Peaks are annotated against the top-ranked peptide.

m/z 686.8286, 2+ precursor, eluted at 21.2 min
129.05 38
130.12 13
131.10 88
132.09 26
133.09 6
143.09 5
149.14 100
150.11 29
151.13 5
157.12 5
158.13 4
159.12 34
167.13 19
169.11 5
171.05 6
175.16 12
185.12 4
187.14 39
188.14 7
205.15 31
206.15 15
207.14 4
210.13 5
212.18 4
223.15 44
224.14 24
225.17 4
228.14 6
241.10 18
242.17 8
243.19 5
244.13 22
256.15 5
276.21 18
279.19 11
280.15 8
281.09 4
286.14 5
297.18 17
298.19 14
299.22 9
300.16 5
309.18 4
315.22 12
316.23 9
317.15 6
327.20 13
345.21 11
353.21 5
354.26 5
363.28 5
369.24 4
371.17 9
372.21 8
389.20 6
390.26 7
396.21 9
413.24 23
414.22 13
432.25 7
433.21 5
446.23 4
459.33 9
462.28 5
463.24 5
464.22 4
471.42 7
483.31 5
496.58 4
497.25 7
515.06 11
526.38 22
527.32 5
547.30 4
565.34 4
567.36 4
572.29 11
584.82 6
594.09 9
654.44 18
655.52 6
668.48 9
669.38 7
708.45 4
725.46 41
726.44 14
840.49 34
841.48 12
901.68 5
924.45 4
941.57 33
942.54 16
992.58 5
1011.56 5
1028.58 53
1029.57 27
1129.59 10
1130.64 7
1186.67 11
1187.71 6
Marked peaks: y1 at 175.16; y2 at 276.21; y3 at 413.24; y4 at 526.38; y5 at 654.44; y6 at 725.46; y6++ at 363.28; y7 at 840.49; y8 at 941.57; y8++ at 471.42; y9 at 1028.58; y9++ at 515.06; y10 at 1129.59; y10++ at 565.34; y11 at 1186.67; y11++ at 594.09; b2 at 187.14; b3 at 244.13; b4 at 345.21; b5 at 432.25; y1-H2O at 157.12; y3-NH3 at 396.21; y6-NH3 at 708.45; y8-NH3 at 924.45; y9-NH3 at 1011.56; b2-H2O at 169.11; b4-H2O at 327.20; a2 at 159.12; y4 M+1 at 527.32; y5 M+1 at 655.52; y6 M+1 at 726.44; y7 M+1 at 841.48; y8 M+1 at 942.54; y9 M+1 at 1029.57; y10 M+1 at 1130.64; y11 M+1 at 1187.71
Assignment: DAGTSTDAQLHTR (confidence 99%)
Error: +3.5 ppm | Bond coverage: 11 of 12 | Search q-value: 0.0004 | Protein: Uncharacterized protein (Tb10.26.0440, Q389J4) | Protein positions: 160-172 | Organism: Trypanosoma brucei | Residues whose order the peaks leave open: D1-A2

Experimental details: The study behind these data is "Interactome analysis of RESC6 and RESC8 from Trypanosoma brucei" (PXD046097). Sample species: Trypanosoma brucei. The sample: strain: procyclic form 29-13; material: mitochondrial extract; extract: streptavidin pulldown of biotinylated proteins; genotype: RESC8-TurboID, RESC14 RNAi. The proteins had been digested by trypsin. Setup: Orbitrap Fusion Lumos, HCD. Fragment tolerance: 0.5 m/z.